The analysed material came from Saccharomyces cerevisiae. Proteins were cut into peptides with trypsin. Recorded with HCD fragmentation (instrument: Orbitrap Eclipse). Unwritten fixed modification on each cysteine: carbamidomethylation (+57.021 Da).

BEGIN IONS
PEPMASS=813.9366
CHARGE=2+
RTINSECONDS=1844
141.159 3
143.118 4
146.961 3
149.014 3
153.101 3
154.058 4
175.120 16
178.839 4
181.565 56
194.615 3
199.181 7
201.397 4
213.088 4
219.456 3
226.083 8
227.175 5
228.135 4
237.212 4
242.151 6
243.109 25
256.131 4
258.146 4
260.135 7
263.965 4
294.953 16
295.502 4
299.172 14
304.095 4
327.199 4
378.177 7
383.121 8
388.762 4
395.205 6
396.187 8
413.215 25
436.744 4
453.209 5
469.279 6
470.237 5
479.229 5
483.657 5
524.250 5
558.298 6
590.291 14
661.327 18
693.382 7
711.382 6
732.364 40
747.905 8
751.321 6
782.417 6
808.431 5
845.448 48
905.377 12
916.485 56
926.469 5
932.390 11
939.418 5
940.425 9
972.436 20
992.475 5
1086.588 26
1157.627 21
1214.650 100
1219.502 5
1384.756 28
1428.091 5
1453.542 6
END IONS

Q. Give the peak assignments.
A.
- 175.120: y1+ +R
- 590.291: y5+
- 661.327: y6+ +A
- 732.364: y7+ +A
- 845.448: y8+ +L
- 916.485: y9+ +A
- 1086.588: y10+ +K(ac)
- 1157.627: y11+ +A
- 1214.650: y12+ +G
- 1384.756: y13+ +K(ac)
- 243.109: b2+ +NQ
- 413.215: b3+ +K(ac)
- 470.237: b4+ +G
- 711.382: b6+ +AK(ac)
- 782.417: b7+ +A
- 747.905: y14-H2O++
- 226.083: b2-NH3+
- 395.205: b3-H2O+
- 396.187: b3-NH3+
- 453.209: b4-NH3+
- 524.250: b5-NH3+
- 228.135: int K(ac)G
- 242.151: int AK(ac)
- 299.172: int QK(ac)
- 469.279: int K(ac)GAK(ac)
- 143.118: immonium K(ac)

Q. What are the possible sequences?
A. NQK(ac)GAK(ac)ALAANETAR (highly likely, 90%)

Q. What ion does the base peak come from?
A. What appears at m/z 1214.650 is y12+, namely the last 12 residues (GAKALAANETAR), charge 1+.